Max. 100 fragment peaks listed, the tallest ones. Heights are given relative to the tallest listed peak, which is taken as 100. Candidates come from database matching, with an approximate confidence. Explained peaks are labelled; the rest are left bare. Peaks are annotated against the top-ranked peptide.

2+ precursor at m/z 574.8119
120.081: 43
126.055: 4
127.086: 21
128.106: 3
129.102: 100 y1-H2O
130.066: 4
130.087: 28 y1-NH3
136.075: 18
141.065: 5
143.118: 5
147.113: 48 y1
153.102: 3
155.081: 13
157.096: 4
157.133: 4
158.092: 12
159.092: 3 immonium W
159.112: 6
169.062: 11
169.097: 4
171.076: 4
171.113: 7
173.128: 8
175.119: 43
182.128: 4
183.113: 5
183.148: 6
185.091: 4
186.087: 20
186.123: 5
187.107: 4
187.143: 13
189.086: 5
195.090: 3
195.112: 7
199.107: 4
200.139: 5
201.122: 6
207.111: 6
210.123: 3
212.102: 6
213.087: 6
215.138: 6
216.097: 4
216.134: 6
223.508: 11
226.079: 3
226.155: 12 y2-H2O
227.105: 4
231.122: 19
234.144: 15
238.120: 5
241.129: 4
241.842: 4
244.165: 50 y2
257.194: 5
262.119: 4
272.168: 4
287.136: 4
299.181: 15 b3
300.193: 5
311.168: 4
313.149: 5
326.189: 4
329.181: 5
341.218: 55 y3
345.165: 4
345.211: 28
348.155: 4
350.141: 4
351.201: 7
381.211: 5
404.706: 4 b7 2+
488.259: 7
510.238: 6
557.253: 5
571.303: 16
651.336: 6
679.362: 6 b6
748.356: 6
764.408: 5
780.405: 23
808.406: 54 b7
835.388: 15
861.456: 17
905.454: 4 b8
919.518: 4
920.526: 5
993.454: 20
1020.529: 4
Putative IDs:
1. AARPPWEPPK, probability 98%
Modifications: none
Chemical formula: C54H81N15O13
Calculated monoisotopic mass: 1147.6138 Da
Precursor error: -4.0 ppm
Backbone bonds with an ion: 5 of 9
Protein: Ribonuclease 3 (Drosha, Q5HZJ0)
Species: Mus musculus
Observed mass: 1147.609 Da
Residues whose order the peaks leave open: A1-R3, P4-W6

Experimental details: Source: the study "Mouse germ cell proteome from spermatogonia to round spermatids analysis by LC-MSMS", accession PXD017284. The biological source of the sample is Mus musculus. Digestion protease: trypsin. For these measurements the instrument was Q Exactive HF and fragmentation was done by HCD.